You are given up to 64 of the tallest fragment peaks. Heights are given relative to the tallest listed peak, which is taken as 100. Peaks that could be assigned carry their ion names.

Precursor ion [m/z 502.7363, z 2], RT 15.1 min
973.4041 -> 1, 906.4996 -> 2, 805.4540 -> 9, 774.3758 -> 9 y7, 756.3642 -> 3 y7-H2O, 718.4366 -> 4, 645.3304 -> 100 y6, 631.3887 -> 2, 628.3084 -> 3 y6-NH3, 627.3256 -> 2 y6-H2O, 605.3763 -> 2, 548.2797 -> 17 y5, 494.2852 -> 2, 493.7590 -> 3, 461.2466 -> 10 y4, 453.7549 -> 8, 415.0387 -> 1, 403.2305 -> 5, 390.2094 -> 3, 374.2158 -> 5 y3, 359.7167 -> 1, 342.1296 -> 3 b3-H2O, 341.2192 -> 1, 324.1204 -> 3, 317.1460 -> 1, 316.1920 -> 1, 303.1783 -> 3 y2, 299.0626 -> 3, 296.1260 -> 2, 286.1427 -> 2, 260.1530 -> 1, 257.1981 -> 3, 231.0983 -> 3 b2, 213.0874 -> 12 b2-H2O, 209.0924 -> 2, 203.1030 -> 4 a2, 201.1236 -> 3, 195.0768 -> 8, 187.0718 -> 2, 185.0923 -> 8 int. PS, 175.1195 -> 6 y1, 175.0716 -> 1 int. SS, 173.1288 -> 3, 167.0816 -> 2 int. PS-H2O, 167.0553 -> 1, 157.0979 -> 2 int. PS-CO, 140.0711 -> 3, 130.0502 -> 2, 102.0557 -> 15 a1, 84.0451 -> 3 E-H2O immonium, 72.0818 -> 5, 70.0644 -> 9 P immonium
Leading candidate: ETEPSSAQR
Certainty: very high
PTMs: none | Precursor error: +1.0 ppm | Backbone bonds with an ion: 7 of 8 | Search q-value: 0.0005 | Species: Homo sapiens | Neutral mass: 1003.458 Da | Order not fixed by the main ion series: E1-T2

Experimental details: The sample material stems from Homo sapiens. Recorded for this sample: extract: MHC class I immunoprecipitated peptides. Data were acquired on peptides that had not been treated with a protease. Mass spectrometer used: orbitrap.